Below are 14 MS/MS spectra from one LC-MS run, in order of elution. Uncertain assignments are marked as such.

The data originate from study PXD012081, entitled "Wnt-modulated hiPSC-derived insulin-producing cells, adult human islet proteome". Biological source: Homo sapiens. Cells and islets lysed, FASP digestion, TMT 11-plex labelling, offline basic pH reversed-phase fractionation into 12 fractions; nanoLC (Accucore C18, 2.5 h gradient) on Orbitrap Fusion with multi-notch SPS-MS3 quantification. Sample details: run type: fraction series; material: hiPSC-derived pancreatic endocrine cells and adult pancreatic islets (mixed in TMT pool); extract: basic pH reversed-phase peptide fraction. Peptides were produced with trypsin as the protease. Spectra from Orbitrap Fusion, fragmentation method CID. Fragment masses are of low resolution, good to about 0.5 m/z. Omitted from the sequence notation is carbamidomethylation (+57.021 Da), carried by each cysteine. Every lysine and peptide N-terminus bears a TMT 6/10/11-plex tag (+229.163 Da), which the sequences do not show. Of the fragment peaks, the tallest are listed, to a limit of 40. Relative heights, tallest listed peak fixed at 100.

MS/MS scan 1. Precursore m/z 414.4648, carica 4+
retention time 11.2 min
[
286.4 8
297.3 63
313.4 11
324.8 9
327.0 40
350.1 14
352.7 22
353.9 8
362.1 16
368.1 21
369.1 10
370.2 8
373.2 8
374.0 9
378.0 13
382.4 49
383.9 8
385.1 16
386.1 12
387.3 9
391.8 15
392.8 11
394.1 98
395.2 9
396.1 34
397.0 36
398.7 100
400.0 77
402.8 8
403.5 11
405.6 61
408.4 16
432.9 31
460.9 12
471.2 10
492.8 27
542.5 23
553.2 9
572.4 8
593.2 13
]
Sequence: QLTVM[+15.9949]HM[+15.9949]PGHSR
Assignment confidence: good, 90%
Other possibilities: none close
Modifications: oxidation on M5 and oxidation on M7 | Intensity explained: 8% | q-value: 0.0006
Ions assigned: 553.2: y5, 492.8: y8++, 542.5: y9++, 471.2: b2, 572.4: b3

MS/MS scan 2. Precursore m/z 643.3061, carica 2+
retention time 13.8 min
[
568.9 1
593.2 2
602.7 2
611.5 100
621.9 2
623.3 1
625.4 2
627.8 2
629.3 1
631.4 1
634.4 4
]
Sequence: FSEM[+15.9949]QNER
Assignment confidence: tentative, 60%
Other possibilities: none close
Ions assigned: 634.4: precursor-H2O++

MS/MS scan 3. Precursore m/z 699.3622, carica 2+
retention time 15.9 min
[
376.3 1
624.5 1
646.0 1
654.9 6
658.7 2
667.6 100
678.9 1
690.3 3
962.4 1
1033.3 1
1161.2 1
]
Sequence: M[+15.9949]EQCVEK
Assignment confidence: tentative, 60%
Other possibilities: none close
Ions assigned: 376.3: y1, 690.3: precursor-H2O++

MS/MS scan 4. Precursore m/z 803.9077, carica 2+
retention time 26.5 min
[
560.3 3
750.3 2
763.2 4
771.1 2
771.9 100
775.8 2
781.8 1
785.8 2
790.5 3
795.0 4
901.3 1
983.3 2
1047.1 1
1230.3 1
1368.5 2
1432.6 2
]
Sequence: M[+15.9949]GGNTVIEGVNDR
Assignment confidence: good, 90%
Other possibilities: none close
Modifications: oxidation on M1 | Intensity explained: 7% | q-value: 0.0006
Ions assigned: 560.3: y5, 1432.6: b12, 795.0: precursor-H2O++

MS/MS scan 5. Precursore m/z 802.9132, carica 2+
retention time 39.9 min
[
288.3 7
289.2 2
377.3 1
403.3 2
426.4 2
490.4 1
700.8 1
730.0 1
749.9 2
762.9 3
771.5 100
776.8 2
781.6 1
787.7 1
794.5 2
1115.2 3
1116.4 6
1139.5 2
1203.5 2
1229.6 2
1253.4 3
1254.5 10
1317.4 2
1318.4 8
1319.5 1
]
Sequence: M[+15.9949]LPQAATEDDIR
Assignment confidence: good, 90%
Other possibilities: none close
Modifications: oxidation on M1 | Intensity explained: 7% | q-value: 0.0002
Ions assigned: 288.3: y2, 403.3: y3, 377.3: b1, 490.4: b2

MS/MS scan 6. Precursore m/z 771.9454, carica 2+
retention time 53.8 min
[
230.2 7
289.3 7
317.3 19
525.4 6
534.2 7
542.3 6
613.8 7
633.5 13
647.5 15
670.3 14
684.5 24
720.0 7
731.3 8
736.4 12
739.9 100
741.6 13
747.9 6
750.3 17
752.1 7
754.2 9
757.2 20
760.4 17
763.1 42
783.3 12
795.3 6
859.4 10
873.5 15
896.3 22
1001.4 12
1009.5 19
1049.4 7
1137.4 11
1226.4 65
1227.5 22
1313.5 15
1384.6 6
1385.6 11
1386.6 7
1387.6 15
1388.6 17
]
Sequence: SPQQLLLQGSSR
Assignment confidence: firm, 99%
Other possibilities: none close
Modifications: only the fixed ones | Intensity explained: 48% | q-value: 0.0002
Ions assigned: 534.2: y5, 647.5: y6, 760.4: y7, 873.5: y8, 1001.4: y9, 1226.4: y11, 613.8: y11++, 317.3: b1, 542.3: b3, 670.3: b4, 783.3: b5, 896.3: b6, 1009.5: b7, 1137.4: b8, 525.4: b3-NH3, 289.3: a1, 763.1: precursor-H2O++, 1227.5: y11 iso1

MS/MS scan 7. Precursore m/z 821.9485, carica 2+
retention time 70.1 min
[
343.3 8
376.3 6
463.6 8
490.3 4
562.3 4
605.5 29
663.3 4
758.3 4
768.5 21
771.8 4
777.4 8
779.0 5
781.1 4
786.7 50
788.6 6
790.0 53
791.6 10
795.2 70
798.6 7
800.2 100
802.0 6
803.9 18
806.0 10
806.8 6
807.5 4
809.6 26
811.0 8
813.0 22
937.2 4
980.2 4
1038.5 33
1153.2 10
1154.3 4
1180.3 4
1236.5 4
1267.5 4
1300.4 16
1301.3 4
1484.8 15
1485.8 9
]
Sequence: IFDTCNTVSK
Assignment confidence: firm, 99%
Other possibilities: none close
Modifications: only the fixed ones | Intensity explained: 24% | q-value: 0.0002
Ions assigned: 376.3: y1, 463.6: y2, 562.3: y3, 663.3: y4, 777.4: y5, 1038.5: y7, 1300.4: y9, 343.3: b1, 490.3: b2, 605.5: b3, 1267.5: b9, 813.0: precursor-H2O++, 1301.3: y9 iso1

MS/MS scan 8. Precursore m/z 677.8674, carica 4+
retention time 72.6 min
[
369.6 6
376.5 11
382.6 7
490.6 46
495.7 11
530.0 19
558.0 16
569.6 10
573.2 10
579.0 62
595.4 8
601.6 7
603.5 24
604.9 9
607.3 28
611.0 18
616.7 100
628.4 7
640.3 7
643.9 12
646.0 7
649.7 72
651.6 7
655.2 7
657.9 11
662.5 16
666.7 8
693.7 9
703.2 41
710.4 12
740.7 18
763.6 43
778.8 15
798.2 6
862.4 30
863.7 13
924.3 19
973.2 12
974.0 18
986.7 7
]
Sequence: QHQNTM[+15.9949]EDKFIVCLNK
Assignment confidence: firm, 99%
Other possibilities: none close
Modifications: oxidation on M6 | Intensity explained: 68% | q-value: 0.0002
Ions assigned: 376.5: y1, 490.6: y2, 603.5: y3, 763.6: y4, 382.6: y4++, 798.2: y9++, 986.7: y12++, 369.6: b4++, 558.0: b7++, 530.0: b9+++, 579.0: b10+++, 924.3: b11++, 616.7: b11+++, 974.0: b12++, 649.7: b12+++, 703.2: b13+++, 595.4: a3, 740.7: y8++ or b14+++, 778.8: b15+++ or y15-H2O+++

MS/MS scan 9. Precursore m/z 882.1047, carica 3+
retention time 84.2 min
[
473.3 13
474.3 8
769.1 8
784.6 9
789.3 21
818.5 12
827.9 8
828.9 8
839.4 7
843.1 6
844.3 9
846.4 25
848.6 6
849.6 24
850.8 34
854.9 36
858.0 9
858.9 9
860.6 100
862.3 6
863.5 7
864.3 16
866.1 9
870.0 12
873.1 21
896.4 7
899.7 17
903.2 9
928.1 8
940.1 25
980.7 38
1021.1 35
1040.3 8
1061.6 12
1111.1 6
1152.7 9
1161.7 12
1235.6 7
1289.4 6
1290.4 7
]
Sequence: DTGVQGVM[+15.9949]SAEGNLHNPALFEGR
Assignment confidence: tentative, 60%
Other possibilities: none close
Ions assigned: 789.3: y7, 903.2: y8, 1040.3: y9, 928.1: b16++, 1235.6: b22++, 862.3: b15-H2O++

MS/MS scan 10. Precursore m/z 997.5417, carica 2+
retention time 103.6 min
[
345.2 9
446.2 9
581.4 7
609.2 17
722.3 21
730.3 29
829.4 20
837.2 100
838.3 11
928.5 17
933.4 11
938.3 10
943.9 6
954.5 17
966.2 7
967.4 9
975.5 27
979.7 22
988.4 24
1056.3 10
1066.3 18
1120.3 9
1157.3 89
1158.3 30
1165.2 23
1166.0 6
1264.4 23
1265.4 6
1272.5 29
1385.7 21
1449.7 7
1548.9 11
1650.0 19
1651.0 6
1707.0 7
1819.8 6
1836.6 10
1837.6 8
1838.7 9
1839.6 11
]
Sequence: DTYLDTQVVGQTGVIR
Assignment confidence: firm, 99%
Other possibilities: none close
Modifications: only the fixed ones | Intensity explained: 79% | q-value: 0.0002
Ions assigned: 730.3: y7, 829.4: y8, 928.5: y9, 1056.3: y10, 1157.3: y11, 1272.5: y12, 1385.7: y13, 1548.9: y14, 1650.0: y15, 345.2: b1, 446.2: b2, 609.2: b3, 722.3: b4, 837.2: b5, 938.3: b6, 1066.3: b7, 1165.2: b8, 1264.4: b9, 1449.7: b11, 1707.0: b14, 1819.8: b15, 581.4: a3, 988.4: precursor-H2O++, 838.3: b5 iso1, 1158.3: y11 iso1, 1265.4: b9 iso1, 1651.0: y15 iso1

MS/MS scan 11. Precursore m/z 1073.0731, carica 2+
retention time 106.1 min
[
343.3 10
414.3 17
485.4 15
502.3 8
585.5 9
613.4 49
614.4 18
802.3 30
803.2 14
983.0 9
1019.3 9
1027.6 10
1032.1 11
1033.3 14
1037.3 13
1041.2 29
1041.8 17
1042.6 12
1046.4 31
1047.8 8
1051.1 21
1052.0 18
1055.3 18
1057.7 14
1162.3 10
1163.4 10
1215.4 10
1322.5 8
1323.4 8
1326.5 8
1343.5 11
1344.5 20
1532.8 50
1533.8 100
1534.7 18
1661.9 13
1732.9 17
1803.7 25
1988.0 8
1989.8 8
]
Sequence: LAAQPLCMTQPTASGTLR
Assignment confidence: good, 90%
Other possibilities: none close
Modifications: only the fixed ones | Intensity explained: 34% | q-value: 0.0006
Ions assigned: 802.3: y8, 1322.5: y12, 1532.8: y14, 343.3: b1, 414.3: b2, 485.4: b3, 613.4: b4, 1215.4: b9, 1343.5: b10, 1326.5: b10-NH3, 585.5: a4, 614.4: b4 iso1, 803.2: y8 iso1

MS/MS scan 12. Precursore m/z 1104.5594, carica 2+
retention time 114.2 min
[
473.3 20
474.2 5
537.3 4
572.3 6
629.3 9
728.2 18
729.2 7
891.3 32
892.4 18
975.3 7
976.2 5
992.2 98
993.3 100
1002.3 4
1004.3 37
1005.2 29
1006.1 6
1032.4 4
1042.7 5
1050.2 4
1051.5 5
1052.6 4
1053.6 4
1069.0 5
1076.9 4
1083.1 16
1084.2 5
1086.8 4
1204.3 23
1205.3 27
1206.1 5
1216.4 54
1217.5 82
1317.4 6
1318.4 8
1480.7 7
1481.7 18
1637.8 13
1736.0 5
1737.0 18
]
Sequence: GADVGVYIPDPTQEAQYR
Assignment confidence: good, 90%
Other possibilities: none close
Modifications: only the fixed ones | Intensity explained: 53% | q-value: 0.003
Ions assigned: 537.3: y4, 992.2: y8, 1204.3: y10, 1317.4: y11, 1480.7: y12, 1736.0: y15, 473.3: b3, 572.3: b4, 629.3: b5, 728.2: b6, 891.3: b7, 1004.3: b8, 1216.4: b10, 975.3: y8-NH3, 474.2: b3 iso1, 729.2: b6 iso1, 892.4: b7 iso1, 976.2: y8-NH3 iso1, 1005.2: b8 iso1

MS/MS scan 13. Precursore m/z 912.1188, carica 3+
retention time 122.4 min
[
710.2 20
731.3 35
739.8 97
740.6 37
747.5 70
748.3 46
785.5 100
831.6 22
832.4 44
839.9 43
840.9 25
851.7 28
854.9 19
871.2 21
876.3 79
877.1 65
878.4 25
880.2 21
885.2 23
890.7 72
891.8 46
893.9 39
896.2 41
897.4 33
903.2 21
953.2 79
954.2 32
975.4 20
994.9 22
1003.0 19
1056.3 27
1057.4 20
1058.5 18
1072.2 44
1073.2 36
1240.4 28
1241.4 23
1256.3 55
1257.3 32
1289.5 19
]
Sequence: AAEMVPDLPSPPM[+15.9949]EAPAPASNPSGR
Assignment confidence: tentative, 50%
Other possibilities: AAEM[+15.9949]VPDLPSPPMEAPAPASNPSGR (speculative, 35%)
Localization is not certain.
Ions assigned for the leading candidate: 953.2: y10, 747.5: y15++, 839.9: y17++, 896.2: y18++, 731.3: b5, 1056.3: b8, 1240.4: b10, 975.4: b17++, 954.2: y10 iso1, 1057.4: b8 iso1, 1241.4: b10 iso1

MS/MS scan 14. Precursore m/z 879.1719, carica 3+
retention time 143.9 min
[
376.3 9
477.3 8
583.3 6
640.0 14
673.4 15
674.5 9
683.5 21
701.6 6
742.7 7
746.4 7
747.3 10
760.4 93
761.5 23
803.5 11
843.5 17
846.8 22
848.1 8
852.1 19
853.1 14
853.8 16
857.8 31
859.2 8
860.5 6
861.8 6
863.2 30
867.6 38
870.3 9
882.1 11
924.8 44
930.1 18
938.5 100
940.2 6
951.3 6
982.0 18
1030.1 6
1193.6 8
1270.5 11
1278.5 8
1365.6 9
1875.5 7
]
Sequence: SRQPPLVTGISPNEGIPWTK
Assignment confidence: good, 90%
Other possibilities: none close
Modifications: only the fixed ones | Intensity explained: 45% | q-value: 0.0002
Ions assigned: 376.3: y1, 477.3: y2, 760.4: y4, 1270.5: y9, 1278.5: b10, 640.0: b10++, 1365.6: b11, 683.5: b11++, 853.8: b14++, 882.1: b15++, 938.5: b16++, 761.5: y4 iso1